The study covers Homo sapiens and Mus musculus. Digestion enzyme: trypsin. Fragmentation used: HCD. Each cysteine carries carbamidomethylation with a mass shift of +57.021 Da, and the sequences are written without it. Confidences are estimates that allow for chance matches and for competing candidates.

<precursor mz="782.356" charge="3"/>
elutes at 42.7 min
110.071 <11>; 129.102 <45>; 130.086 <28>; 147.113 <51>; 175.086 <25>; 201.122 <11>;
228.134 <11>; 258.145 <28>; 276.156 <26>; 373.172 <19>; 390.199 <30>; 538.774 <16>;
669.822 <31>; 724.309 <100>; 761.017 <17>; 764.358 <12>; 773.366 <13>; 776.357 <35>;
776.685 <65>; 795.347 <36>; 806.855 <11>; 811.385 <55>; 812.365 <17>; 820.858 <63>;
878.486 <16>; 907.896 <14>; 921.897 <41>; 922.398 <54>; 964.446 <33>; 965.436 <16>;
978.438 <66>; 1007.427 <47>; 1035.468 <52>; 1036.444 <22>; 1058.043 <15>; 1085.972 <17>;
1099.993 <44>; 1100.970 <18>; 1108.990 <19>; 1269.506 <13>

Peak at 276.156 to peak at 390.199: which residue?
The step is 114.043; asparagine (N) has residue mass 114.043 and matches it.

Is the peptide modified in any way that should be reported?
Yes. What should be reported: oxidation on W15.

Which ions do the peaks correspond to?
147.11  y1
276.16  y2
390.20  y3
538.77  y8^2
669.82  y10^2
811.39  y13^2
724.31  b6
795.35  b7
1007.43  b9
1269.51  b11
820.86  b14^2
921.90  b15^2
978.44  b16^2
1035.47  b17^2
1099.99  b18^2
129.10  y1-H2O
130.09  y1-NH3
258.15  y2-H2O
373.17  y3-NH3
1085.97  y18-H2O^2
776.36  prec-H2O^3
776.69  prec-NH3^3
228.13  internal LN
922.40  b15^2+i

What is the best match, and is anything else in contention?
RYTMGDAPDFDRSQW(ox)LNEK [90%]

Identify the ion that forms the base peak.
Ion: b6. m/z: 724.309. Corresponds to the first 6 residues (RYTMGD), charge 1+.

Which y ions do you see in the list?
y1, y2, y3, y8, y10 and y13.

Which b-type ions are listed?
b6, b7, b9, b11, b14, b15, b16, b17 and b18.